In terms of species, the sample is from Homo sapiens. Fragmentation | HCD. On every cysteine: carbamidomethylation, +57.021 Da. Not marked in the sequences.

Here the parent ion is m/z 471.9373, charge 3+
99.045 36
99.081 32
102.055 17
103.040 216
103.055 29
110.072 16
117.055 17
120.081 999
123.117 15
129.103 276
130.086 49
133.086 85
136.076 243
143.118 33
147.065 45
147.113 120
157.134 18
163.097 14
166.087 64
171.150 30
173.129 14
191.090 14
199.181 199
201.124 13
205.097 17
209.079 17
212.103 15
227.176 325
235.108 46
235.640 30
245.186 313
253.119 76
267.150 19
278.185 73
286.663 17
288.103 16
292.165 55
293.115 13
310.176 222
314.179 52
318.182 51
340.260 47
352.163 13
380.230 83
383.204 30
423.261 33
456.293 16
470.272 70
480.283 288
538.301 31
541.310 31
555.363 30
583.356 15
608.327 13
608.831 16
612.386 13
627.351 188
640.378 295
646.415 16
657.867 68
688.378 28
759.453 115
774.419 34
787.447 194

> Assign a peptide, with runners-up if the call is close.
VVRDLGFFGIYK
Estimated probability: 99%
Close rivals: -

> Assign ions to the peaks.
120.081: imm F, 129.103: y_1-H2O, 130.086: y_1-NH3, 136.076: imm Y, 147.113: y_1, 171.150: a_2, 205.097: GF internal, 235.640: b_4 2+, 292.165: y_2-H2O, 310.176: y_2, 314.179: y_5 2+, 318.182: LGF internal, 352.163: GFF internal, 423.261: y_3, 470.272: b_4, 480.283: y_4, 555.363: a_5, 583.356: b_5, 608.327: y_10 2+, 608.831: y_10 2+ iso1, 612.386: a_6, 627.351: y_5, 640.378: b_6, 657.867: y_11 2+, 759.453: a_7, 774.419: y_6, 787.447: b_7

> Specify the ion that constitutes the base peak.
The peak at m/z 120.081 is assigned to imm F, which represents the immonium ion of phenylalanine.

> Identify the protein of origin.
Electrogenic aspartate/glutamate antiporter SLC25A13, mitochondrial (SLC25A13, Q9UJS0), residues 473 to 484.

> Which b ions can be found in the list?
b4, b5, b6 and b7.